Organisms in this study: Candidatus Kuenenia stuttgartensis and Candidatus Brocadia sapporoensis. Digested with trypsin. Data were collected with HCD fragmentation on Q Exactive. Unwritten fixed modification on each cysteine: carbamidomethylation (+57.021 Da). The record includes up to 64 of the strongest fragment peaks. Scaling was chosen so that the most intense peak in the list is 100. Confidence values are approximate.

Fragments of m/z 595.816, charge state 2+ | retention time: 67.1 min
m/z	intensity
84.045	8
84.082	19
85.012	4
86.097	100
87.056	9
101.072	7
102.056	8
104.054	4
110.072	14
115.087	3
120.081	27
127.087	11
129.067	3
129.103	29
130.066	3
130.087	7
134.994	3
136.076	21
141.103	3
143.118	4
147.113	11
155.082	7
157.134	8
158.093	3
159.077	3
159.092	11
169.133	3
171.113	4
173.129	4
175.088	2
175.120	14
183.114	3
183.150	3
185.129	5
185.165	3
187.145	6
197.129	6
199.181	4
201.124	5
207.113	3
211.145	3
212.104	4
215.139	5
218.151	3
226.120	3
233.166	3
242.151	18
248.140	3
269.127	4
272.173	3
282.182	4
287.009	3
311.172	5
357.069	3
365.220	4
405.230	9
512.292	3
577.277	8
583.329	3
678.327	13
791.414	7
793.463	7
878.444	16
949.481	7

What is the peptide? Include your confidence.
1. AGLASLTGDVMR 0.99

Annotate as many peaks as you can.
{"86.097": "imm(L/I)", "101.072": "a2+", "104.054": "imm(M)", "129.067": "b2+", "158.093": "y1-NH3+", "175.120": "y1+", "242.151": "b3+", "405.230": "y3+", "577.277": "y5+", "678.327": "y6+", "791.414": "y7+", "878.444": "y8+", "949.481": "y9+"}

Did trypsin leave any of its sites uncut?
No site was missed.

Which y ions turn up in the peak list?
y1, y3, y5, y6, y7, y8 and y9.